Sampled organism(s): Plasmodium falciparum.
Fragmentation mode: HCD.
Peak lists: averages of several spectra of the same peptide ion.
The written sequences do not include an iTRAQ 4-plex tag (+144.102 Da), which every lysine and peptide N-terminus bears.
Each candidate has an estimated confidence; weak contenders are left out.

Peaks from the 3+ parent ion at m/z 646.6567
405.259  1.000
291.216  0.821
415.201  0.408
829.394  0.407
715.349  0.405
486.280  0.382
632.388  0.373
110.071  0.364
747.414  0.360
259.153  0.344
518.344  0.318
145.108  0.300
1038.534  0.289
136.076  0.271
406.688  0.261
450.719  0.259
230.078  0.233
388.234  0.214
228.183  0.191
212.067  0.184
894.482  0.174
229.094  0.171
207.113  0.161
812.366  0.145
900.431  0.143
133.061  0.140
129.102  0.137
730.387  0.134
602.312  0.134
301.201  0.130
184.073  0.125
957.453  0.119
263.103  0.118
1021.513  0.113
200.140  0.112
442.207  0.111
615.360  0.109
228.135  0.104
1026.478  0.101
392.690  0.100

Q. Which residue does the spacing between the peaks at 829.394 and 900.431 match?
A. Subtraction gives 71.037, which matches the residue mass of alanine (A) (71.037).

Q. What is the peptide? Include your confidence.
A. NINDNNAGSFDNLNK, 99%

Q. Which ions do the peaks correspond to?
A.
145.108 intact tag
200.140 IN-CO internal
228.135 IN internal
229.094 NN internal
230.078 ND internal
259.153 b_1
263.103 FD internal
291.216 y_1
388.234 y_2-NH3
405.259 y_2
486.280 b_3
518.344 y_3
615.360 y_4-NH3
632.388 y_4
715.349 b_5
730.387 y_5-NH3
747.414 y_5
812.366 b_6-NH3
829.394 b_6
894.482 y_6
900.431 b_7
957.453 b_8
1021.513 y_8-NH3
1026.478 b_9-H2O
1038.534 y_8

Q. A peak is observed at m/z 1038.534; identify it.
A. Ion y_8 is the peak at m/z 1038.534: the last 8 residues (GSFDNLNK), charge 1+.

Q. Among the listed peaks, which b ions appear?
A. b1, b3, b5, b6, b7 and b8.

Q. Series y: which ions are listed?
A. y1, y2, y3, y4, y5, y6 and y8.

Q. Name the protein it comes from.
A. Metacaspase-2 (MCA2, Q8IL84), residues 239 to 253.